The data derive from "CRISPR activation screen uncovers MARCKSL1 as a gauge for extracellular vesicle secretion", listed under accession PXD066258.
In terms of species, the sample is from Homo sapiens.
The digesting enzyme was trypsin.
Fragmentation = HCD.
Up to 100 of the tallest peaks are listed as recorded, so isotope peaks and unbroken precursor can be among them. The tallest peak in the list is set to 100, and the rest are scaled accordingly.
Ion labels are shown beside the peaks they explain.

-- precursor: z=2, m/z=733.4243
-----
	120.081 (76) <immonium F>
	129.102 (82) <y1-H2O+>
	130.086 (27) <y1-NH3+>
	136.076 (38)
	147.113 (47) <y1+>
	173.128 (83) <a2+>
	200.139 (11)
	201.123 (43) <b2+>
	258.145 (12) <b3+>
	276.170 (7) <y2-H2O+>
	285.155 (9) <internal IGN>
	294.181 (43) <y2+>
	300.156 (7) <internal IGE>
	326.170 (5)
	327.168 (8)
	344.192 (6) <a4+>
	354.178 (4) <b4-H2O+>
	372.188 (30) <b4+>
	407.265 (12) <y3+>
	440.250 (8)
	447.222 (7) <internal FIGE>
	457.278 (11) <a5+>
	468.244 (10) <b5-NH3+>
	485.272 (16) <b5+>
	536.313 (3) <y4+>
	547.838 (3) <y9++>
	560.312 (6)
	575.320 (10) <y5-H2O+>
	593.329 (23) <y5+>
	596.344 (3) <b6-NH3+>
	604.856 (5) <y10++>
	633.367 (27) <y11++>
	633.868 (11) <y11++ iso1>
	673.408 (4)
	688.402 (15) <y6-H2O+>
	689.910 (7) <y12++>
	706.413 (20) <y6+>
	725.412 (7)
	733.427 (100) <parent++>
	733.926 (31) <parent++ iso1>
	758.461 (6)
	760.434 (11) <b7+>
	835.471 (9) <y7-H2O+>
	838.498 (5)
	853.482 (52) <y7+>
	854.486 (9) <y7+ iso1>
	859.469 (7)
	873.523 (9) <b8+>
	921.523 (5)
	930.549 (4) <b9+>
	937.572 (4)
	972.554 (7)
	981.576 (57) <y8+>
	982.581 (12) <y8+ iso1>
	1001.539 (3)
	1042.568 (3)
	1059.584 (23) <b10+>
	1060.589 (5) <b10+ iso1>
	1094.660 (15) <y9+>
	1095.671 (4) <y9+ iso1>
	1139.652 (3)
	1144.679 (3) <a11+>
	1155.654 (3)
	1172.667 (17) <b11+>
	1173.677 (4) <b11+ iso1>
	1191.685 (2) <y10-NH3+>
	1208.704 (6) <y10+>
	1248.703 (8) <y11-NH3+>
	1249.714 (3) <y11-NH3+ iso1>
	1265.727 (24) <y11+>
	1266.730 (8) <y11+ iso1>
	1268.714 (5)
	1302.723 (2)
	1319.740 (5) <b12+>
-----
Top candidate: SIGNIKFIGELFK [low]; alternatively SLGNIKFIGELFK [low]
The sequence fits with Ile and with Leu.
Observed mass: 1464.834 Da